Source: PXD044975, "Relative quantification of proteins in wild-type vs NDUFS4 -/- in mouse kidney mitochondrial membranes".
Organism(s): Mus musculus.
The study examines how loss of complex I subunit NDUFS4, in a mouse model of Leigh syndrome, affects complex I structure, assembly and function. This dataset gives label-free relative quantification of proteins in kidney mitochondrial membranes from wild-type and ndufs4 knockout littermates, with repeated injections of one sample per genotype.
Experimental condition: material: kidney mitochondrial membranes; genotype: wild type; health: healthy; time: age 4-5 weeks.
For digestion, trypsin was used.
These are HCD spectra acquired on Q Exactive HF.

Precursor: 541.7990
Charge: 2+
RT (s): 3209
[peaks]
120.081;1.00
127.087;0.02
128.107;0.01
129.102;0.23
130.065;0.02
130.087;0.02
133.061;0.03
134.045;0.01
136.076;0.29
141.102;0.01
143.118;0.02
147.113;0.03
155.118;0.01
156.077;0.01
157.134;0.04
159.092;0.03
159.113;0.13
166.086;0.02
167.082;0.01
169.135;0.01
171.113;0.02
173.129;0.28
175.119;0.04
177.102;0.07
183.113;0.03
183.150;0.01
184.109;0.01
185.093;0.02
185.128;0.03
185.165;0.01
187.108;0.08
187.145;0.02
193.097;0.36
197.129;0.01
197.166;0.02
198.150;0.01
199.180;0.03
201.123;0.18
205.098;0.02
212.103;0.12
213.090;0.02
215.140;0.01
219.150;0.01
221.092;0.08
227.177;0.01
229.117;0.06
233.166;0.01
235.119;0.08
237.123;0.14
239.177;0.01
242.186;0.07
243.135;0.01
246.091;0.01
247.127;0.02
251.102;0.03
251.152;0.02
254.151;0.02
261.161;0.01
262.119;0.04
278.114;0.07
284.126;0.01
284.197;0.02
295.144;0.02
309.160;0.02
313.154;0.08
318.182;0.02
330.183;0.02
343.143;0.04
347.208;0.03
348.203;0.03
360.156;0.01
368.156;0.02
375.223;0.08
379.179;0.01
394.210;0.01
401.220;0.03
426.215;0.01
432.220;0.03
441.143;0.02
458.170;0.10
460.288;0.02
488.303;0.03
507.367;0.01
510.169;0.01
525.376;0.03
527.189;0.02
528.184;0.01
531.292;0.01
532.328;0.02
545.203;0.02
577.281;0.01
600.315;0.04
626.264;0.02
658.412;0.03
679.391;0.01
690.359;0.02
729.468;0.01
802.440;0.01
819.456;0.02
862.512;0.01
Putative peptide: GYGFGLIKLD [75%]; none of these [25%]
Measured neutral mass: 1081.583 Da
Peak labels:
120.081,imm. F
134.045,y1
136.076,imm. Y
143.118,int GL-28
171.113,int GL
177.102,int GF-28
193.097,a2
199.180,int LI-28
205.098,int GF
221.092,b2
227.177,int LI
229.117,y2-18
242.186,int IK
247.127,y2
262.119,int GFG
278.114,b3
284.197,int GLI
318.182,int FGL
375.223,y3
488.303,y4
577.281,b6-18
658.412,y6
690.359,b7-18
862.512,y8